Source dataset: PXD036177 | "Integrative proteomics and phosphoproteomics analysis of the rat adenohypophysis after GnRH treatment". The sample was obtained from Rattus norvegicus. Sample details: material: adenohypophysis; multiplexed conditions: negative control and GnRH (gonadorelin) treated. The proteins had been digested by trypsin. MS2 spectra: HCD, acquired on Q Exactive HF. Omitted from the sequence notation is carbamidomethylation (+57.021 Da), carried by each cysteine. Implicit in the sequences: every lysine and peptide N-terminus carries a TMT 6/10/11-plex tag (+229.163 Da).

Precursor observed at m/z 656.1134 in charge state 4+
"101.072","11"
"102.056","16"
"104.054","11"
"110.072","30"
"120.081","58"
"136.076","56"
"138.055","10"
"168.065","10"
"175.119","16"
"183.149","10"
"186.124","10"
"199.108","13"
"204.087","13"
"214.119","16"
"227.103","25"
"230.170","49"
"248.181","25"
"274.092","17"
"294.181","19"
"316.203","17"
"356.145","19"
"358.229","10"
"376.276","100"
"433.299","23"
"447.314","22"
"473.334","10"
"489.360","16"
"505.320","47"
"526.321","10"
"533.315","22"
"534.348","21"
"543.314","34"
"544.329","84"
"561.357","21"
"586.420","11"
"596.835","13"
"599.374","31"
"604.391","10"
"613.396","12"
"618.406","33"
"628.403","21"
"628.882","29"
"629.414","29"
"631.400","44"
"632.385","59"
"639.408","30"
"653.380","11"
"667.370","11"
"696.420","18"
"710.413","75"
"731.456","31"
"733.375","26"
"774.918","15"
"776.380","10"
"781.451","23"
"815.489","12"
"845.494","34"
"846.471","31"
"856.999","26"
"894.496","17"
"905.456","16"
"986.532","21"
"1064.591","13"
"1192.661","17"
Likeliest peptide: TTTVVNVEGDALGAGILNHLNQR (99%)
Chemical formula: C109[13C]4H190N33[15N]O37
Protein: Amino acid transporter (Slc1a4, A6JQ21)
Location: 455-477
Measured neutral mass: 2620.424 Da
Annotation:
Q immonium: 101.07
E immonium: 102.06
H immonium: 110.07
y1: 175.12
cleaved tag: 230.17
a3: 505.32
b3: 533.32
y11++: 596.84
a4: 604.39
b4: 632.39
y12++: 653.38
y5: 667.37
b5: 731.46
y15++: 774.92
b6: 845.49
y7: 894.50
y19-H2O++: 986.53
y9: 1064.59
y11: 1192.66